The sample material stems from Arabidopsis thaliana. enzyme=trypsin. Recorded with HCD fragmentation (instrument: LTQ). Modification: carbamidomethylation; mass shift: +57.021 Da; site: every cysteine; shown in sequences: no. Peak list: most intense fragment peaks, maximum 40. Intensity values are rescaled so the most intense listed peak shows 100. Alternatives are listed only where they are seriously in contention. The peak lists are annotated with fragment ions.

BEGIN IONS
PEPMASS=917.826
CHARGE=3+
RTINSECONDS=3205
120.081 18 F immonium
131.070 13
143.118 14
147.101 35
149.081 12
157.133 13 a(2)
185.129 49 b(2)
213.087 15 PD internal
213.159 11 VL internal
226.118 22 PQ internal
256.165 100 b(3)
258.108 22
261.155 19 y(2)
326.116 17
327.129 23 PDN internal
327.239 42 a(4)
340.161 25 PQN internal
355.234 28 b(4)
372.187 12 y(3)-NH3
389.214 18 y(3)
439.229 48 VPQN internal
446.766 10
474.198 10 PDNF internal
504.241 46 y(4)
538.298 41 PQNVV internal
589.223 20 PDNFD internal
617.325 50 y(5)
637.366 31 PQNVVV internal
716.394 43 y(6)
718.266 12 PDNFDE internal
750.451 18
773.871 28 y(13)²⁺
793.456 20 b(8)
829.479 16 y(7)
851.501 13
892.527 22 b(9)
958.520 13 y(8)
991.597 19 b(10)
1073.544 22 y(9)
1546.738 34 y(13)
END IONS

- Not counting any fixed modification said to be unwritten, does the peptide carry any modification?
  Modifications to report: none.

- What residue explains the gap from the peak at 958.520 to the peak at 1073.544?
  Delta = 115.024; match: aspartate (D) (residue mass 115.027).

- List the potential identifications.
  LAAVPQNVVVLTPDNFDEIVLDQNK
Match confidence: 0.99
Also possible: nothing close

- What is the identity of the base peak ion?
  The annotation at m/z 256.165 is b(3), which stands for the first 3 residues (LAA), charge 1+.

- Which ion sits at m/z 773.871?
  mz=773.871; ion=y(13)²⁺; description=the last 13 residues (PDNFDEIVLDQNK), charge 2+